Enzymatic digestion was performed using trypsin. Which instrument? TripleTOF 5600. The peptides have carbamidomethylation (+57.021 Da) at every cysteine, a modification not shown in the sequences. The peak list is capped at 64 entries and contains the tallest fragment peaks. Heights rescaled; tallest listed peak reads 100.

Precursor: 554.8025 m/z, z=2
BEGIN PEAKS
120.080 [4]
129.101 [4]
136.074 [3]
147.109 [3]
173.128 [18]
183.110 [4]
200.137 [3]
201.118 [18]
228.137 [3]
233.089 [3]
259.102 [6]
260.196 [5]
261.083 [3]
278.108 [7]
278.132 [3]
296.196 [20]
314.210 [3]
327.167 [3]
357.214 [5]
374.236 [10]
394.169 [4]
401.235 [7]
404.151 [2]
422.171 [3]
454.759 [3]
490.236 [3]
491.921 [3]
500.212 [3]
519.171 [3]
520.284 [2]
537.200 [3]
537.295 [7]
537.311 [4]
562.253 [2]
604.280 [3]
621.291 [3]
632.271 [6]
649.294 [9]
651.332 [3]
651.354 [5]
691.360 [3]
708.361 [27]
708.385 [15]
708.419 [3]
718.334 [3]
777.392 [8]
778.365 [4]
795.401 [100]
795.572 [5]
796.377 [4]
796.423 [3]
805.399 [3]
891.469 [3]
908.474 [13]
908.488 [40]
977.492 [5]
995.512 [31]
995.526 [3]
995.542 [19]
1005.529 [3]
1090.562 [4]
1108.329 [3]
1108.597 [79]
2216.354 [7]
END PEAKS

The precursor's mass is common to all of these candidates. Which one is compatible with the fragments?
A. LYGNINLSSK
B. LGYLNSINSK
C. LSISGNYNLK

LSISGNYNLK, listed as C.

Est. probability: 99%
Fragment matches: 260.196 = y2 +LK; 374.236 = y3 +N; 537.295 = y4 +Y; 651.354 = y5 +N; 708.361 = y6 +G; 795.401 = y7 +S; 908.488 = y8 +I; 995.512 = y9 +S; 314.210 = b3 +LSI; 401.235 = b4 +S; 129.101 = y1-18; 357.214 = y3-17; 520.284 = y4-17; 777.392 = y7-18; 778.365 = y7-17; 891.469 = y8-17; 977.492 = y9-18; 183.110 = b2-18; 296.196 = b3-18; 718.334 = b7-17; 173.128 = a2; 1108.597 = parent; 259.102 = SGN internal; 136.074 = immonium Y